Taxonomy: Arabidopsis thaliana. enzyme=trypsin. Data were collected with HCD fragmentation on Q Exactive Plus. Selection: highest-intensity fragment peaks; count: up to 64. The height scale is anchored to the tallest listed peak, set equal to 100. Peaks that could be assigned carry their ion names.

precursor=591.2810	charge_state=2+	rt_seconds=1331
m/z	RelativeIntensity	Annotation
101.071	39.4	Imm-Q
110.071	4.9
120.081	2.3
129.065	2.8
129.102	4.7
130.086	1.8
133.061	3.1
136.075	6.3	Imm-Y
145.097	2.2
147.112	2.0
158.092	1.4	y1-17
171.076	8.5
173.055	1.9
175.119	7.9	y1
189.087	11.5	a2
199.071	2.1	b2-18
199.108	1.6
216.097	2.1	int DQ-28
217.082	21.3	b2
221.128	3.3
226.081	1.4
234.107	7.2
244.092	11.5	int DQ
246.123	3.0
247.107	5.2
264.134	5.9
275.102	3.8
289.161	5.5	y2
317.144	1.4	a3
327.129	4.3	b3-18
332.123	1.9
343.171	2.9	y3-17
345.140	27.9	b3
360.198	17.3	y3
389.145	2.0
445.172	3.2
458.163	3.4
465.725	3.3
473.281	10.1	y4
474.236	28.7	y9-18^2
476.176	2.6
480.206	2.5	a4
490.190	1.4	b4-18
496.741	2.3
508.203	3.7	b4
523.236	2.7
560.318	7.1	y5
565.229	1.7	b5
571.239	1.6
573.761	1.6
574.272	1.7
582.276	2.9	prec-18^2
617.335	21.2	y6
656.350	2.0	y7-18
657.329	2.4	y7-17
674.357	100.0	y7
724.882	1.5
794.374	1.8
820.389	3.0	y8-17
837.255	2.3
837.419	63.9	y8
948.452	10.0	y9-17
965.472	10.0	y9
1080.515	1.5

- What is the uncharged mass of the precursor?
  Neutral mass: 1180.547 Da; formula: (m/z − 1.00728) × 2.

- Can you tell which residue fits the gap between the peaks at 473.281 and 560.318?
  Taking the difference yields 87.037, in agreement with serine (S), residue mass 87.032.

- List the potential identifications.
  TDQYGGSIANR (99%)

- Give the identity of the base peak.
  Identity of m/z 674.357: y7 - the last 7 residues (GGSIANR), charge 1+.

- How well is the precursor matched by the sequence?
  Calculation gives m/z 591.2809, hence an error of +0.2 ppm.

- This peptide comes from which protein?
  12-oxophytodienoate reductase 3 (OPR3, Q9FUP0), residues 205 to 215 (other genes whose proteins hold it: 2).

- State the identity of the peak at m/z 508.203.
  The peak at m/z 508.203 is b4: the first 4 residues (TDQY), charge 1+.